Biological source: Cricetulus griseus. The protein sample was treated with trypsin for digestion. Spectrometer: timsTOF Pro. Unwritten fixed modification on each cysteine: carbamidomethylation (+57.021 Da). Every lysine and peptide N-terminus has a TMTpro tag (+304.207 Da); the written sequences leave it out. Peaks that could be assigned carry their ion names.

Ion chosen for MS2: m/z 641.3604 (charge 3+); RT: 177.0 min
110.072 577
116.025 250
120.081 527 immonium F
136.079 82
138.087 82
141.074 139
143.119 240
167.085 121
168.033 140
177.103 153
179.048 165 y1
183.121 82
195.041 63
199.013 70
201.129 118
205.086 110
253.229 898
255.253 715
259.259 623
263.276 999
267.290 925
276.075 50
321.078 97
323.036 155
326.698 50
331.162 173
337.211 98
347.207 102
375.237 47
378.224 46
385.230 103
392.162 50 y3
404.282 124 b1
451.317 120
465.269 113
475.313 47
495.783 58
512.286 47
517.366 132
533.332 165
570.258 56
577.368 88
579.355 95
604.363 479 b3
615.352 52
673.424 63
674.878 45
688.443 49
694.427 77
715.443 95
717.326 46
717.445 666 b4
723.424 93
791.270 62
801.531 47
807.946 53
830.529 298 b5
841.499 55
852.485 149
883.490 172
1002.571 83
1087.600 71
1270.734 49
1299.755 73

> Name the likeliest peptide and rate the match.
VEAILVNIFGGIVNC
Estimated confidence: very high

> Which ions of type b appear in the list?
b1, b3, b4 and b5.